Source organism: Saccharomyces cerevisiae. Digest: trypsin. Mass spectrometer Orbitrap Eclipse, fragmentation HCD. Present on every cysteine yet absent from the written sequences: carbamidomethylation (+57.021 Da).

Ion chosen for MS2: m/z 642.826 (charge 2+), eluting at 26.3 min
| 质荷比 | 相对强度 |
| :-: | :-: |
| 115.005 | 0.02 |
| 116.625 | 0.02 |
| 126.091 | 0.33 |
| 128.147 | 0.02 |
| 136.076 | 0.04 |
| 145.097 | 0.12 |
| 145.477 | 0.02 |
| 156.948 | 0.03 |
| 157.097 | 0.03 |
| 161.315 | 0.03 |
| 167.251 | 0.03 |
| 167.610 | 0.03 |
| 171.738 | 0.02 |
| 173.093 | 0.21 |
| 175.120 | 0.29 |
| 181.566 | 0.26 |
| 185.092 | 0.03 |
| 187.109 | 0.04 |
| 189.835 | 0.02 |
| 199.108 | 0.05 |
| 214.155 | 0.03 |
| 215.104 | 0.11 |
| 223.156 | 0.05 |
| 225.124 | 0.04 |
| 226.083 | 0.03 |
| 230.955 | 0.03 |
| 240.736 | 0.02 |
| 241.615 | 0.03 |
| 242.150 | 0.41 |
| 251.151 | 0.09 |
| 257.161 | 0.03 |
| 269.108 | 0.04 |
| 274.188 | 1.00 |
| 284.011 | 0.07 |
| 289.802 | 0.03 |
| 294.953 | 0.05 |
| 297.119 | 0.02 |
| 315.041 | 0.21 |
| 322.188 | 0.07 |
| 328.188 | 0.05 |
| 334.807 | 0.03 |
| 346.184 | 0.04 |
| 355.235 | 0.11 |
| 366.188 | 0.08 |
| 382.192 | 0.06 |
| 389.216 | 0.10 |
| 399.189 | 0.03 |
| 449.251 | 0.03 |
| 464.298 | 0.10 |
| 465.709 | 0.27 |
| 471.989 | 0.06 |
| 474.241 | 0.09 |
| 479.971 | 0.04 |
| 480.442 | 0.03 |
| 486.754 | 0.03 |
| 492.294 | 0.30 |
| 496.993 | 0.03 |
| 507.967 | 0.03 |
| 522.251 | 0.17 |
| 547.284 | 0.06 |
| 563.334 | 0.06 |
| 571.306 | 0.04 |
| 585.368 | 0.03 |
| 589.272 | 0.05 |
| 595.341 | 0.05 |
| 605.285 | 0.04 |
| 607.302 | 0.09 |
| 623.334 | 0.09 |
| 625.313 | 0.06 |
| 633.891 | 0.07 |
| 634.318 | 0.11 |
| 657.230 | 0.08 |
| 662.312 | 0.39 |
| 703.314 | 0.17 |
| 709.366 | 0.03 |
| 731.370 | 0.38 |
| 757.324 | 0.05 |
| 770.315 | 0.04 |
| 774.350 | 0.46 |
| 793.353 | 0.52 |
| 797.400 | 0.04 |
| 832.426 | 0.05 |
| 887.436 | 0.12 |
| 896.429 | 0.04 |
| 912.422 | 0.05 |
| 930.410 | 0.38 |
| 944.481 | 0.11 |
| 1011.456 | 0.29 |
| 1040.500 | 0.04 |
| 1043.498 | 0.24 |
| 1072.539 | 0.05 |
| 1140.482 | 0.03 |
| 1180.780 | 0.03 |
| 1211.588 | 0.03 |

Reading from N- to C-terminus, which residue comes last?
R = arginine.

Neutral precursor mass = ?
1283.637 Da, which is the difference m/z − 1.00728 multiplied by 2.

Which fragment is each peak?
imm(K(ac)-NH3) at 126.09; y1 at 175.12; int. DV-CO at 187.11; a2 at 214.16; int. DV at 215.10; int. LH-CO at 223.16; b2-NH3 at 225.12; b2 at 242.15; int. LH at 251.15; y2-NH3 at 257.16; int. HM at 269.11; y2 at 274.19; b3 at 355.24; int. LHM at 382.19; y3 at 389.22; a4 at 464.30; y8++ at 465.71; b4 at 492.29; y9++ at 522.25; a5 at 595.34; y5 at 605.29; y10++ at 607.30; b5 at 623.33; y6 at 662.31; y7 at 793.35; b8 at 896.43; y8 at 930.41; b9 at 1011.46; y9 at 1043.50

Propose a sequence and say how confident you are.
AK(ac)LHMGTDDVR
Match probability: 99%

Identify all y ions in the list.
y1, y2, y3, y5, y6, y7, y8, y9 and y10.

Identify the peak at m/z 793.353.
At m/z 793.353 the ion is y7, which denotes the last 7 residues (MGTDDVR), charge 1+.

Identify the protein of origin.
Large ribosomal subunit protein eL31A (RPL31A, P0C2H8), residues 40 to 50.